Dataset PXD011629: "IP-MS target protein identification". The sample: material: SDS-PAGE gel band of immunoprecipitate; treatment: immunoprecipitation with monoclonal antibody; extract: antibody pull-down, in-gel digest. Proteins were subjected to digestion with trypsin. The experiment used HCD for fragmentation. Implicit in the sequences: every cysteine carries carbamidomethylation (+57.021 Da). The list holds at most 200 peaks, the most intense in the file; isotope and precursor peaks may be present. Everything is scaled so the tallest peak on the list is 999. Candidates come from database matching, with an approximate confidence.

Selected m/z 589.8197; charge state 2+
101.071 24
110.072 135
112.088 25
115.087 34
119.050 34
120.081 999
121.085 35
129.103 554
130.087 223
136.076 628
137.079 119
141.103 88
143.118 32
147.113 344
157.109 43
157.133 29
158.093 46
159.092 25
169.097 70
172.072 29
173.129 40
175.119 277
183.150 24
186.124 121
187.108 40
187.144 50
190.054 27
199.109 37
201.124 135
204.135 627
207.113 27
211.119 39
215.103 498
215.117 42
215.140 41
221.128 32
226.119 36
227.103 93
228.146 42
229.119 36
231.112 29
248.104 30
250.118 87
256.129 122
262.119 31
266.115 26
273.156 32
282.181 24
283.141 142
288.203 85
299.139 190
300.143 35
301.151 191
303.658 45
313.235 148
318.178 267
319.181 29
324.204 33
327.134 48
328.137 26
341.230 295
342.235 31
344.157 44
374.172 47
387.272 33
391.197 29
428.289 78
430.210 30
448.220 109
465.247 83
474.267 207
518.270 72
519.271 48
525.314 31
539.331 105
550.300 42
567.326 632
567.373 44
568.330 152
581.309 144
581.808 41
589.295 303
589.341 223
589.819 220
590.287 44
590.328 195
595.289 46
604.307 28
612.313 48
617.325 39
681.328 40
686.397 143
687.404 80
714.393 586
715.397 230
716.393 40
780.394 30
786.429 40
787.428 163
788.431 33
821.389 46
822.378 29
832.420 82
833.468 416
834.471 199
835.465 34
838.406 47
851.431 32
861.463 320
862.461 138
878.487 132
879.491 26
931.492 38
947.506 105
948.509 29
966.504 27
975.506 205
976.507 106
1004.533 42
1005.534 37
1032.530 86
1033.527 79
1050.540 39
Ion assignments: immonium F 120.08 | b5 567.33 | y2 204.14 | b6 714.39 | y1-H2O 129.10 | a7 833.47 | y1 147.11 | b7 861.46 | b3 341.23 | y3 318.18 | b6+i 715.40 | y1-NH3 130.09 | precursor²⁺ 589.82 | b8 975.51 | a7+i 834.47 | y3-NH3 301.15 | b5+i 568.33 | a3 313.24 | precursor-NH3²⁺ 581.31 | a6 686.40 | b7+i 862.46 | y2-H2O 186.12 | y4-NH3 448.22 | b8+i 976.51 | a8 947.51 | a5 539.33 | int. PE 227.10 | b9 1032.53 | y4 465.25 | a6+i 687.40 | b9+i 1033.53 | y5 612.31 | int. PEF 374.17 | y7 838.41 | y7-NH3 821.39 | y5-NH3 595.29 | b2 228.15 | b5-NH3 550.30 | a9 1004.53 | precursor-NH3²⁺+i 581.81 | y2-NH3 187.11 | b2-NH3 211.12 | int. PE-CO 199.11 | a9+i 1005.53 | immonium F+i 121.09 | b3-NH3 324.20 | int. FN 262.12 | b3+i 342.24 | a8+i 948.51 | y3+i 319.18 | int. NG 172.07 | immonium R-NH3 112.09 | int. ALP 282.18
Call: RALPEFFNGK - very high
Error: +0.4 ppm
Intensity explained: 61%
Bonds covered: 7 of 9
Observed mass: 1177.625 Da
Stretches of unproven order: R1-A2, P4-E5